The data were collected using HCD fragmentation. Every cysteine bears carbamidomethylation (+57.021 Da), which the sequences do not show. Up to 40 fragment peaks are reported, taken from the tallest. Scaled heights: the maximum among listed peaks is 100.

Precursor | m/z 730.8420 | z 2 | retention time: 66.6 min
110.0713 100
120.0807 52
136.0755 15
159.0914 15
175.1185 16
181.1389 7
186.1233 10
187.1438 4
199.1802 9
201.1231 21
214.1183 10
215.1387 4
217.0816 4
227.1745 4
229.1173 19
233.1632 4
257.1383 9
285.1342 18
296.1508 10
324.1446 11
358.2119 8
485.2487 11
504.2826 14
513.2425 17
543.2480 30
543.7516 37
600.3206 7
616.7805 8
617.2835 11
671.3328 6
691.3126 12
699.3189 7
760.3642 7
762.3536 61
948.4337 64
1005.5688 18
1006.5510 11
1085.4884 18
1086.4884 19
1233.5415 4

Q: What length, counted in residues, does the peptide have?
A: 11 residues.

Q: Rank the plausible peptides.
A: DLFHWACLNER - confident, 99%

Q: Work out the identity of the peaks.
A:
immonium H 110.07
immonium F 120.08
immonium W 159.09
y1 175.12
a2 201.12
b2 229.12
internal FH-28 257.14
internal FH 285.13
internal HW-28 296.15
internal HW 324.14
a4 485.25
b4 513.24
y8(2+) 543.25
y8(2+) iso1 543.75
y9(2+) 616.78
y9(2+) iso1 617.28
y5 691.31
b5 699.32
y6 762.35
y7 948.43
y8 1085.49
y8 iso1 1086.49

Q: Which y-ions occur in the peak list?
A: y1, y5, y6, y7, y8 and y9.

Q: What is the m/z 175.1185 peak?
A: Identity of m/z 175.1185: y1 - the last residue (R), charge 1+.

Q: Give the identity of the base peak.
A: The annotation at m/z 110.0713 is immonium H, which stands for the immonium ion of histidine.